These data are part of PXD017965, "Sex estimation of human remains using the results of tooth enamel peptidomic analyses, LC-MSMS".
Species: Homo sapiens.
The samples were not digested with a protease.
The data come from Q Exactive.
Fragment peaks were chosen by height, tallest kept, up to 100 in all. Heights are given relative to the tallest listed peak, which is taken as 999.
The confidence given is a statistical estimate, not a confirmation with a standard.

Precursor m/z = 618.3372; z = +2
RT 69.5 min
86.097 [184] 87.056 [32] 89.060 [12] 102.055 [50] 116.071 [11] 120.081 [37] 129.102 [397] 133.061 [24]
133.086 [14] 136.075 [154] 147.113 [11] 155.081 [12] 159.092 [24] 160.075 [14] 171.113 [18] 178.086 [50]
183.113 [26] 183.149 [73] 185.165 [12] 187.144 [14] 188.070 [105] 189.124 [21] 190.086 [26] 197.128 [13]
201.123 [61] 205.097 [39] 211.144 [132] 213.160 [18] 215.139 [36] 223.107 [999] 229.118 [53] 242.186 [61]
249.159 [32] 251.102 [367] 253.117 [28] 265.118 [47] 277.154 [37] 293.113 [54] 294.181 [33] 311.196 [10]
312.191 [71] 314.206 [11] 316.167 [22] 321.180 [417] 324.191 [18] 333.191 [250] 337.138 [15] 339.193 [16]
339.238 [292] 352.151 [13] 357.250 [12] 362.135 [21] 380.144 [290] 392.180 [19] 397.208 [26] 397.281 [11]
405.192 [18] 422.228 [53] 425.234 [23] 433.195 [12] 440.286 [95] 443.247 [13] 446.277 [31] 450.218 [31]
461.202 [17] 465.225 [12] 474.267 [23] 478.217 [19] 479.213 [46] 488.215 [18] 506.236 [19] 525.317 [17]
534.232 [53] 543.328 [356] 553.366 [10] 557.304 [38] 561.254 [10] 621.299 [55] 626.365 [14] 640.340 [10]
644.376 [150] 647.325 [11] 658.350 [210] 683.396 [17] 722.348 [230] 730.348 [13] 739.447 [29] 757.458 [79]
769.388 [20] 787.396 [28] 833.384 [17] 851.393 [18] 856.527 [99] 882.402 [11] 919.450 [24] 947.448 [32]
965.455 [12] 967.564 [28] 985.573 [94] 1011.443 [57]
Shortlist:
1. SYEVLTPLKW	99%
Modified residues: none
Precursor error: +0.1 ppm
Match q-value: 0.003
Organism: Homo sapiens
Neutral mass: 1234.660 Da
Annotated peaks:
| m/z | ion |
|---|---|
| 205.097 | y1 |
| 333.191 | y2 |
| 446.277 | y3 |
| 543.328 | y4 |
| 644.376 | y5 |
| 757.458 | y6 |
| 856.527 | y7 |
| 985.573 | y8 |
| 251.102 | b2 |
| 380.144 | b3 |
| 479.213 | b4 |
| 316.167 | y2-NH3 |
| 525.317 | y4-H2O |
| 626.365 | y5-H2O |
| 739.447 | y6-H2O |
| 967.564 | y8-H2O |
| 362.135 | b3-H2O |
| 461.202 | b4-H2O |
| 223.107 | a2 |
| 352.151 | a3 |
| 183.149 | internal-PL-CO |
| 185.165 | internal-VL-CO |
| 187.144 | internal-LT-CO |
| 197.128 | internal-LT-H2O |
| 201.123 | internal-EV-CO |
| 211.144 | internal-PL |
| 213.160 | internal-VL |
| 215.139 | internal-LT |
| 229.118 | internal-EV |
| 242.186 | internal-LK |
| 265.118 | internal-YE-CO |
| 293.113 | internal-YE |
| 294.181 | internal-LTP-H2O |
| 312.191 | internal-LTP |
| 314.206 | internal-VLT |
| 339.238 | internal-PLK |
| 392.180 | internal-YEV |
| 440.286 | internal-TPLK |
| 443.247 | internal-EVLT |
| 86.097 | immonium L/I |
| 102.055 | immonium E |
| 136.075 | immonium Y |
| 159.092 | immonium W |